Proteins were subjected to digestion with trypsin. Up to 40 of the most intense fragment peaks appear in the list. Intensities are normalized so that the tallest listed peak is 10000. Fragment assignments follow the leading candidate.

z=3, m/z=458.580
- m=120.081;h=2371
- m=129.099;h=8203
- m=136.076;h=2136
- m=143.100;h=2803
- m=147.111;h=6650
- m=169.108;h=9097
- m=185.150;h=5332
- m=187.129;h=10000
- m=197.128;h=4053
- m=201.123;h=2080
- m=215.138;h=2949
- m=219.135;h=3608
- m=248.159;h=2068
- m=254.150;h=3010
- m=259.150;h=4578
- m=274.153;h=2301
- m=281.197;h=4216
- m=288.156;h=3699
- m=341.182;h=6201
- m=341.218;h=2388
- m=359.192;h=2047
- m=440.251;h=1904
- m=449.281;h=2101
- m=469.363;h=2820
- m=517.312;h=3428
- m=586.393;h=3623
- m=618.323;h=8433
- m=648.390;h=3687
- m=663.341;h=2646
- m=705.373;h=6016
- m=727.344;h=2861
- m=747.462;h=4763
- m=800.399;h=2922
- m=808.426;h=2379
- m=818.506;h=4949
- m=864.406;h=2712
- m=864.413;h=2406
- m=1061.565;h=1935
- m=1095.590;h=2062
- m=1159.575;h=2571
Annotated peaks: 120.081 (imm(F)), 147.111 (y1+), 197.128 (b2-H2O+), 201.123 (y2-NH3+), 215.138 (b2+), 663.341 (y7-CH4SO+), 727.344 (y7+), 800.399 (y8-CH4SO+), 864.406 (y8+), 1095.590 (y11-CH4SO+), 1159.575 (y11+)
Candidates, best first:
#1 ITPVVHFTM[+15.9949]GGAK (high)
Modifications: oxidation on M9; Formula: C62H100N16O17S; Theoretical neutral mass: 1372.7173 Da; Matched intensity: 22%; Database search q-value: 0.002; Neutral mass: 1372.718 Da; Order not fixed by the main ion series: I1-T2, P3-V5, F7-A12